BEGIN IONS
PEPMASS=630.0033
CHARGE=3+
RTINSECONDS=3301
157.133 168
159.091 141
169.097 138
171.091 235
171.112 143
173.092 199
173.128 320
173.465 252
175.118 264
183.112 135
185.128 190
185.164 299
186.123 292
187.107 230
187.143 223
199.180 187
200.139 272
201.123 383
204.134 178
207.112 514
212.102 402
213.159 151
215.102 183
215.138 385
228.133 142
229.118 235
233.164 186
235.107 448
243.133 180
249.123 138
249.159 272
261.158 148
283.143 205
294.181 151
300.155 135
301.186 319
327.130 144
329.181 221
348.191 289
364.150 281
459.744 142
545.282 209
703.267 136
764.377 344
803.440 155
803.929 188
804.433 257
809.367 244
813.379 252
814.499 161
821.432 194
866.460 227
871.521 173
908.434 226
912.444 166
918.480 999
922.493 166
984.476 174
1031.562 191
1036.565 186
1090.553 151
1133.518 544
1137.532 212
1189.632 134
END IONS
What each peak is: 294.18 -> y2+ +FK, 545.28 -> y4+ +HN, 821.43 -> y6+ +YI, 918.48 -> y7+ +P, 459.74 -> y7++, 1031.56 -> y8+ +L, 1189.63 -> y10+ +SA, 173.09 -> b2+ +AT, 329.18 -> b4+ +GV, 212.10 -> b3-H2O+, 301.19 -> a4+
Proposed sequence: ATGVIEGASALPYIHNFK - high, 90%
Molecular formula: C87H134N22O25 | Theoretical neutral mass: 1886.9890 Da | Error: -0.5 ppm | Observed mass: 1886.988 Da | Order not fixed by the main ion series: A1-T2, G3-V4, I5-A8, S9-A10, Y13-I14, H15-N16, F17-K18

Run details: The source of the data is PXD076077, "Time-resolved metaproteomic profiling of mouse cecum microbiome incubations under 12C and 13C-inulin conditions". The proteins underwent trypsin digestion. Data were collected with HCD fragmentation on Orbitrap Fusion.